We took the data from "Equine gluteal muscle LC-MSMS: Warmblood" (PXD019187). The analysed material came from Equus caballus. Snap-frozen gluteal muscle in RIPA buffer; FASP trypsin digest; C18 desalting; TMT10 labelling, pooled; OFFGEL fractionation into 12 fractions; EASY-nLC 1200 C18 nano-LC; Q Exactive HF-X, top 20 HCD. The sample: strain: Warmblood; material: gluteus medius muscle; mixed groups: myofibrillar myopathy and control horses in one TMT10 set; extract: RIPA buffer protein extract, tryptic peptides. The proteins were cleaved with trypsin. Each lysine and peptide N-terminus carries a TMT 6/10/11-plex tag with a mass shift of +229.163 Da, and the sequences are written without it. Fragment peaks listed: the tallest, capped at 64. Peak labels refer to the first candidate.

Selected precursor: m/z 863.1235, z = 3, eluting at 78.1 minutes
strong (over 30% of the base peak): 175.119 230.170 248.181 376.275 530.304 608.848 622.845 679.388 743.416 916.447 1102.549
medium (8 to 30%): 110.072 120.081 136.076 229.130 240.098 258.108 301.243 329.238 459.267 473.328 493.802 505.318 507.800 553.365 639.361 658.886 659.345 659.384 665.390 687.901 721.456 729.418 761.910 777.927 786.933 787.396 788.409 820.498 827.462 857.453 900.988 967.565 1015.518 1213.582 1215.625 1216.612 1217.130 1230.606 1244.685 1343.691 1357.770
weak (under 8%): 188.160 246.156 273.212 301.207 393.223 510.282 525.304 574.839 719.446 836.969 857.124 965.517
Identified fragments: y1 +R at 175.12; y2 +A at 246.16; y5 +GGV at 459.27; y6 +A at 530.30; y7 +E at 659.35; y9 +EQ at 916.45; y10 +V at 1015.52; y11 +S at 1102.55; y12 +Q at 1230.61; y13 +L at 1343.69; b1 +A at 301.21; b7^2+ at 507.80; b9 +TE at 1244.69; b9^2+ at 622.85; b10 +L at 1357.77; b10^2+ at 679.39; b11^2+ +Q at 743.42; b12^2+ +S at 786.93; b14^2+ +VE at 900.99; y2-17 at 229.13; y12-17 at 1213.58; b3-17 at 553.37; b5-17 at 721.46; b12-18^2+ at 777.93; b13-18^2+ at 827.46; a1 at 273.21; p-18^3+ at 857.12; p-17^3+ at 857.45; internal-EQ-18 at 240.10; internal-EQ at 258.11; F immonium at 120.08; tag ion at 230.17
Possible identities:
* ALRPAFETELQSVEQEAGGVAR 0.99
Monoisotopic mass: 2586.3605 Da | Precursor mass error: -4.6 ppm | Matched intensity: 64% | Cleavages seen: 13 of 21 | Protein: Obscurin (OBSCN, A0A9L0SKN7) | Protein positions: 5094-5115